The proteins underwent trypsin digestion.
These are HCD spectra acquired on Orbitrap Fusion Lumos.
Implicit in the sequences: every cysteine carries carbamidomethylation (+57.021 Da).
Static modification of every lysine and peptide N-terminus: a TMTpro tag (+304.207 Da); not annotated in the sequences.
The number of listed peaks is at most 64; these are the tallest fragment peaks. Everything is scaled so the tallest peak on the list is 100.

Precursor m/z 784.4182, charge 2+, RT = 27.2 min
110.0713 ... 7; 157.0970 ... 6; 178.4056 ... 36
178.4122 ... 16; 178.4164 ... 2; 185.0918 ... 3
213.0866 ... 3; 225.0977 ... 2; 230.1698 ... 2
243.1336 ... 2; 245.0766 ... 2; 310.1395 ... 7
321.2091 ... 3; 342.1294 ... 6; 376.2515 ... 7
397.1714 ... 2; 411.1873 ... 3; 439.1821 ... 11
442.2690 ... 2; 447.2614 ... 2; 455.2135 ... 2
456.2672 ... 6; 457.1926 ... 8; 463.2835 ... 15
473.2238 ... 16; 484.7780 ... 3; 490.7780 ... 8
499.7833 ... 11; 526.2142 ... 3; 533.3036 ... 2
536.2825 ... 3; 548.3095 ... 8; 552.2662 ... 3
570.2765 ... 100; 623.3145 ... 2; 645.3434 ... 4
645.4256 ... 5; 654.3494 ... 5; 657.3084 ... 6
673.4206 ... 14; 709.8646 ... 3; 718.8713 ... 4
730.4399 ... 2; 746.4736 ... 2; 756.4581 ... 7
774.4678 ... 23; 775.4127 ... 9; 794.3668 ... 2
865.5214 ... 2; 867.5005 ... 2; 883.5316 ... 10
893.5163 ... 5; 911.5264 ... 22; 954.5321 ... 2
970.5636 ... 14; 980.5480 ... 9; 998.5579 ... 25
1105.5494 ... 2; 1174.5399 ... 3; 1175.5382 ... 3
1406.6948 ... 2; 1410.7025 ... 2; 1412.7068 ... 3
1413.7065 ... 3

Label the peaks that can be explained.
y4 473.2238 | y5 +P 570.2765 | y6 +S 657.3084 | y7 +H 794.3668 | y10 +PLT 1105.5494 | b1 +A 376.2515 | b2 +S 463.2835 | b4 +PL 673.4206 | b5 +T 774.4678 | b6 +H 911.5264 | b6 2+ 456.2672 | b7 +S 998.5579 | b7 2+ 499.7833 | b8 2+ +P 548.3095 | b10 2+ +PD 654.3494 | b11 2+ +E 718.8713 | y2-H2O 243.1336 | y4-H2O 455.2135 | y5-H2O 552.2662 | b5-H2O 756.4581 | b6-H2O 893.5163 | b6-H2O 2+ 447.2614 | b7-H2O 980.5480 | b7-H2O 2+ 490.7780 | b10-H2O 2+ 645.3434 | b11-H2O 2+ 709.8646 | a4 645.4256 | a5 746.4736 | a6 883.5316 | a7 970.5636 | precursor-H2O 2+ 775.4127 | internal SP-CO 157.0970 | internal SP 185.0918 | internal PD 213.0866 | internal HS 225.0977 | internal DE 245.0766 | internal PPD 310.1395 | internal PDE 342.1294 | internal SPPD 397.1714 | internal PPDE 439.1821 | internal PLTHS 536.2825 | imm(H) 110.0713

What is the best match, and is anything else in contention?
ASPLTHSPPDEL
P(correct): 0.99